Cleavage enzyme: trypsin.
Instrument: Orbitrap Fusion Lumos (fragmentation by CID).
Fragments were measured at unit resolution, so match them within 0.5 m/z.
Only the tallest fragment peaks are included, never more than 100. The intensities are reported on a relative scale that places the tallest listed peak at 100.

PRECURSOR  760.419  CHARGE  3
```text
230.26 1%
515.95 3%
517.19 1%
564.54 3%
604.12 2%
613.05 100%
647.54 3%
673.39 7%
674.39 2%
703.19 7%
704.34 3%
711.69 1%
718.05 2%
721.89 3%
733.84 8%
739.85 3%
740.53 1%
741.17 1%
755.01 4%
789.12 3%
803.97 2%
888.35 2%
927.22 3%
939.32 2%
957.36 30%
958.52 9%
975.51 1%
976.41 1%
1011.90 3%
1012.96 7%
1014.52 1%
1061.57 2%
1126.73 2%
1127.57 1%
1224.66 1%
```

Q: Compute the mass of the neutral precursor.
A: The expression (m/z − 1.00728) × 3 evaluates to 2278.235 Da.

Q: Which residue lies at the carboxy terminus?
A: Lysine, K.

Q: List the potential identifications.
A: (+229.16)-VGMADANS(+79.97)PPK(+229.16)PLSK(+229.16)
Reliability: 0.99

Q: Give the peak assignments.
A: [(673.39, "y4"), (515.95, "y5²⁺"), (1224.66, "y7"), (613.05, "y7²⁺"), (789.12, "y10²⁺"), (703.19, "b5"), (888.35, "b7"), (647.54, "y8-H3PO4²⁺"), (739.85, "y10-H3PO4²⁺"), (927.22, "y14-H3PO4²⁺"), (957.36, "b8-H3PO4"), (755.01, "b11-H3PO4²⁺"), (674.39, "y4 iso1"), (958.52, "b8-H3PO4 iso1")]

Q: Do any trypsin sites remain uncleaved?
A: No missed sites.

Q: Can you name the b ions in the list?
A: b5 and b7.

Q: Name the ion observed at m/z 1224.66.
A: The peak at m/z 1224.66 is the ion y7, which here means the last 7 residues (PPKPLSK), charge 1+.

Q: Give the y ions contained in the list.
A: y4, y5, y7 and y10.